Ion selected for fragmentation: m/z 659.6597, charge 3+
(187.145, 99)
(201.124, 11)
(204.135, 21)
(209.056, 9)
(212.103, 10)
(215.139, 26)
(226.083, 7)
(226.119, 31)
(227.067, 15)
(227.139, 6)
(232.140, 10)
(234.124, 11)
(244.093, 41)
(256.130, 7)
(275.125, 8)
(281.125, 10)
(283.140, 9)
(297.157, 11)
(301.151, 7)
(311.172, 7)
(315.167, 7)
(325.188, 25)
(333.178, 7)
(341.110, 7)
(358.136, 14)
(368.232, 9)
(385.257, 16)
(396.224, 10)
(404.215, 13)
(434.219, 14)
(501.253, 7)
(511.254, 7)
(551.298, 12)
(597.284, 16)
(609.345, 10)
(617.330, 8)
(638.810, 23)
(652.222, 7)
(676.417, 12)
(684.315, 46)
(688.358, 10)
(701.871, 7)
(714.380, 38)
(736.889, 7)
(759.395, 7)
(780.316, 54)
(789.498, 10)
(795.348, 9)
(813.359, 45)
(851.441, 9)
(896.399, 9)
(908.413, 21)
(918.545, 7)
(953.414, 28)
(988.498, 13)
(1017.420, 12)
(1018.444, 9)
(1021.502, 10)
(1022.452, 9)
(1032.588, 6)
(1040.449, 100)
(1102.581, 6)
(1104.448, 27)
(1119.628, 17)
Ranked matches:
  DQNFAGATAIHHPNVAEK(cam), 60%
  DQNFAGATAIHHPNVAE(cam)K, 15%
The fragments leave the site open.
Ion assignments (first sequence): 204.135 [y1], 226.083 [b2-H2O], 227.067 [b2-NH3], 244.093 [b2], 315.167 [y2-H2O], 333.178 [y2], 341.110 [b3-NH3], 358.136 [b3], 404.215 [y3], 551.298 [y9^2], 617.330 [y5], 714.380 [y6], 736.889 [y14^2], 851.441 [y7], 988.498 [y8]

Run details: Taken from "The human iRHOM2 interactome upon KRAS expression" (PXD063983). Organism(s): Homo sapiens. The sample: material: cells (anti-HA immunoprecipitate); genotype: HA-iRhom2 wild type; treatment: KRAS G12V expression; medium: DMEM high glucose with 10% FBS; extract: anti-HA pull-down, on-bead tryptic digest. The protein sample was treated with trypsin for digestion. Instrument: Q Exactive (fragmentation by HCD).